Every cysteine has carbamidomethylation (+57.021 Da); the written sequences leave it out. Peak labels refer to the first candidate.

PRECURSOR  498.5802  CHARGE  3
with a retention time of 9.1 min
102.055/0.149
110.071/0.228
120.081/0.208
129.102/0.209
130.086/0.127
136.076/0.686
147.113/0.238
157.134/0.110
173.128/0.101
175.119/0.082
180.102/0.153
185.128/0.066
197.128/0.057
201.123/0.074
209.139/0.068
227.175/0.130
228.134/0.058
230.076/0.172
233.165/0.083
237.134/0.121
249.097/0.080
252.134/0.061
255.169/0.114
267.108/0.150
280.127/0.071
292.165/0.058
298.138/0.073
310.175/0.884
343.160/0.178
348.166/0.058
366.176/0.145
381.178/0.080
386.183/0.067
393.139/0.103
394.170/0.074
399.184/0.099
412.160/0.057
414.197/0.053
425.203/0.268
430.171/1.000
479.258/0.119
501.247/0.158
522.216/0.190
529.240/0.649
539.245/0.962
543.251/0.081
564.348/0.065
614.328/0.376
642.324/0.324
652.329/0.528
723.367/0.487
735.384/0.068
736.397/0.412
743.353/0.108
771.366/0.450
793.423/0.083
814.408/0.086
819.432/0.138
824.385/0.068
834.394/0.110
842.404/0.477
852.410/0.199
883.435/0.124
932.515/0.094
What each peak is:
ion	m/z
immonium E	102.06
immonium H	110.07
y1-H2O	129.10
y1-NH3	130.09
immonium Y	136.08
y1	147.11
int(AL-CO)	157.13
int(AL)	185.13
int(HV-CO)	209.14
int(LN)	228.13
int(ND)	230.08
int(HV)	237.13
int(EH-H2O)	249.10
int(EH)	267.11
y2-H2O	292.17
y2	310.18
int(LND)	343.16
int(EHV-H2O)	348.17
int(EHV)	366.18
b6^2	386.18
int(NDY)	393.14
b3-H2O	412.16
int(ALND)	414.20
y3	425.20
b3	430.17
int(EHVL)	479.26
a4	501.25
y4-NH3	522.22
b4	529.24
y4	539.25
a5	614.33
b5	642.32
y5	652.33
y6	723.37
b6	771.37
a7	814.41
b7-H2O	824.39
y7-H2O	834.39
b7	842.40
y7	852.41
Candidate: YEHVLEALNDYK [high]
Elemental formula: C68H100N16O22
Explained intensity: 80%
Bonds covered: 9 of 11
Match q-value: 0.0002
Order not shown by the fragments: Y1-H3

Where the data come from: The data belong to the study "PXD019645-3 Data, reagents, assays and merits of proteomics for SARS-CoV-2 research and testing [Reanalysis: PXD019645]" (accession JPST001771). Recorded for this sample: material: cells. The digestion used trypsin. Spectra from Orbitrap Fusion Lumos.